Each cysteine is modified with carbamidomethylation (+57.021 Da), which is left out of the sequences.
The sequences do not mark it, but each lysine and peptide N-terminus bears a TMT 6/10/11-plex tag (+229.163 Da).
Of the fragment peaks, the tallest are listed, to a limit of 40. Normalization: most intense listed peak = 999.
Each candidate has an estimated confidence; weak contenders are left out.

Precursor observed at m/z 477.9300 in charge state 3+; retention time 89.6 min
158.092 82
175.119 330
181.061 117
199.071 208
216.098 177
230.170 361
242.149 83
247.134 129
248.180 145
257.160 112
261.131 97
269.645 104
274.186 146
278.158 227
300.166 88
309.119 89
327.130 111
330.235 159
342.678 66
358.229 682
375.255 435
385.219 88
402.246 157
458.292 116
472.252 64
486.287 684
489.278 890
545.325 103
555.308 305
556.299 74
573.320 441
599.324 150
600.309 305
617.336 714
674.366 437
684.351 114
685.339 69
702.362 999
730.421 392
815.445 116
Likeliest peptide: QQSELQSQVR
Match probability: 0.99
Also possible: none found
Mods: only the fixed ones
Molecular formula: C56[13C]4H103N18[15N]O21
Monoisotopic mass: 1430.7680 Da
Error: +0.1 ppm
Explained intensity: 82%
Backbone bonds with an ion: 9 of 9
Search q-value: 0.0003
Order not shown by the fragments: none
Annotation:
y1-17	158.092
y1	175.119
internal-QS	216.098
cleaved tag	230.170
internal-LQ	242.149
y2-17	257.160
y2	274.186
y5-18^2	300.166
a1	330.235
b1	358.229
y3-17	385.219
y3	402.246
a2	458.292
p-17^3	472.252
b2	486.287
y4	489.278
a3	545.325
b3-18	555.308
b3	573.320
y5-18	599.324
y5-17	600.309
y5	617.336
a4	674.366
b4-18	684.351
b4-17	685.339
b4	702.362
y6	730.421
b5	815.445

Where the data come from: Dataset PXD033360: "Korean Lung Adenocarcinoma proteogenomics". This sample is of Homo sapiens origin. Sample conditions: material: lung tissue; clinical group: never-smoker lung adenocarcinoma without EGFR or ALK alteration; extract: tryptic peptides, high-pH reversed-phase fraction, global proteome; fraction: 15. Digest: trypsin. Acquisition details: instrument Q Exactive, fragmentation HCD.